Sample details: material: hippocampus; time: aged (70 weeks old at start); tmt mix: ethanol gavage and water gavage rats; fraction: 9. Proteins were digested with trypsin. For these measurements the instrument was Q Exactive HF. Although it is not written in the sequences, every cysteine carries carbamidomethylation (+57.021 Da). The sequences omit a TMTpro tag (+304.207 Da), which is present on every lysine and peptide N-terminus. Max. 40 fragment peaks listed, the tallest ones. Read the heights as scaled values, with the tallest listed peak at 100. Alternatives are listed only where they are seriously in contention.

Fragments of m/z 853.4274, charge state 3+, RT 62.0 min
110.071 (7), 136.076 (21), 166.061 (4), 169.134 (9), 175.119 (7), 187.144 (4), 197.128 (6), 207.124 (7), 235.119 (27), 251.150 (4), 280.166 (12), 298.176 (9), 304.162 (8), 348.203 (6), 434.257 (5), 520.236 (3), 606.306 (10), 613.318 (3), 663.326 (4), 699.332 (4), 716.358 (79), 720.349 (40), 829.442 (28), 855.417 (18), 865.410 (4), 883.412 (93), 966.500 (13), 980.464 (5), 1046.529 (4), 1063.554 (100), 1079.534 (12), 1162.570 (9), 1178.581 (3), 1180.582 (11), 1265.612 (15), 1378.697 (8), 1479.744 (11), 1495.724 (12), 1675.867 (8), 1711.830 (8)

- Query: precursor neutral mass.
  That works out to 2557.260 Da: (m/z − 1.00728) × 3.

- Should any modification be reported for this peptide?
  No reportable modification.

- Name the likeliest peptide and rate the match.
  * EGDGGYPVTISDPHLPVSEER - 99%

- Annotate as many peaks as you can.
  110.071 immonium H | 136.076 immonium Y | 169.134 PV-CO internal | 175.119 y1 | 197.128 PV internal | 207.124 PH-CO internal | 235.119 PH internal | 251.150 HL internal | 280.166 PVT-H2O internal | 298.176 PVT internal | 304.162 y2 | 348.203 PHL internal | 434.257 b1 | 520.236 y4 | 606.306 b3 | 613.318 PVTISD internal | 663.326 b4 | 699.332 y6-NH3 | 716.358 y6 | 720.349 b5 | 829.442 y7 | 855.417 a6 | 883.412 b6 | 966.500 y8 | 980.464 b7 | 1046.529 y9-NH3 | 1063.554 y9 | 1079.534 b8 | 1162.570 b9-H2O | 1178.581 y10 | 1180.582 b9 | 1265.612 y11 | 1378.697 y12 | 1479.744 y13 | 1495.724 b12 | 1675.867 y15 | 1711.830 b14-H2O

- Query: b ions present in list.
  b1, b3, b4, b5, b6, b7, b8, b9 and b12.

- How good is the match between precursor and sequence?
  The expected m/z is 853.4280, making the error -0.7 ppm.

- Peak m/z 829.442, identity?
  m/z 829.442, ion y7, the last 7 residues (LPVSEER), charge 1+.

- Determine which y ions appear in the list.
  y1, y2, y4, y6, y7, y8, y9, y10, y11, y12, y13 and y15.